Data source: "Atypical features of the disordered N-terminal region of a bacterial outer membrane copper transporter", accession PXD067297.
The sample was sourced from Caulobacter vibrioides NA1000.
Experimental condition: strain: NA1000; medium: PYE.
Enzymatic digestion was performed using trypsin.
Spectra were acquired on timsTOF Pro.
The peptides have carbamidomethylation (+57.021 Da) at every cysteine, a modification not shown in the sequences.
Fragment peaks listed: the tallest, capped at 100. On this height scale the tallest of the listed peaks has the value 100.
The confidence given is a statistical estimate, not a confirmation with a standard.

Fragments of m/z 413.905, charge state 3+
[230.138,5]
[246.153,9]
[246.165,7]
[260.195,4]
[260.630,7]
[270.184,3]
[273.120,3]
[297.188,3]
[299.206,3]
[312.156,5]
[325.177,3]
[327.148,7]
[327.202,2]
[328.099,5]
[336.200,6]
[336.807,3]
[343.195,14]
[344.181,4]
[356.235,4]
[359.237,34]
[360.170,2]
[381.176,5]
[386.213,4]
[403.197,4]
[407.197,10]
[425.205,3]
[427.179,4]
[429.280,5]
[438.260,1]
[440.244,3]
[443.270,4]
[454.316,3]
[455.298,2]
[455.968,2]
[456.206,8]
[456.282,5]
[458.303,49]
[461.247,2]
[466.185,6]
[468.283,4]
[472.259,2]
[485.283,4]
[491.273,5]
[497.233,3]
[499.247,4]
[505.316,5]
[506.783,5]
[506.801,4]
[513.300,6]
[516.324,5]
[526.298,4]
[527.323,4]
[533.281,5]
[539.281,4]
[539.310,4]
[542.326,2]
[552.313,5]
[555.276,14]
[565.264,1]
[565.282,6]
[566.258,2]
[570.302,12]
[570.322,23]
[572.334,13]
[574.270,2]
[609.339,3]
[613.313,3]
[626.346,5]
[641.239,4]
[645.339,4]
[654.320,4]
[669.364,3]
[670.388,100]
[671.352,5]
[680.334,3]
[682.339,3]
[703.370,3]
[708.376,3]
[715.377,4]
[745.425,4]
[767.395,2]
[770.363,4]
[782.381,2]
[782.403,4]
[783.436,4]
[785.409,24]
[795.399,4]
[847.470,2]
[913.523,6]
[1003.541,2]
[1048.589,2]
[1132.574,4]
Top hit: GGLVKDPDVIAR (very high, 99%)
PTMs: none
Calculated mass: 1238.6983 Da
Intensity explained: 50%
From protein: rRNA methylase (CCNA_01385, A0A0H3C7Y8)
Peak annotations: 246.153 (y2) | 359.237 (y3) | 458.303 (y4) | 670.388 (y6) | 785.409 (y7) | 913.523 (y8) | 506.801 (y9(2+)) | 327.202 (b4) | 455.298 (b5) | 570.322 (b6) | 782.403 (b8) | 767.395 (y7-H2O) | 552.313 (b6-H2O) | 299.206 (a4) | 542.326 (a6) | 312.156 (int. PDV) | 343.195 (int. VKD) | 427.179 (int. DPDV) | 456.206 (int. KDPD) | 456.282 (int. LVKD)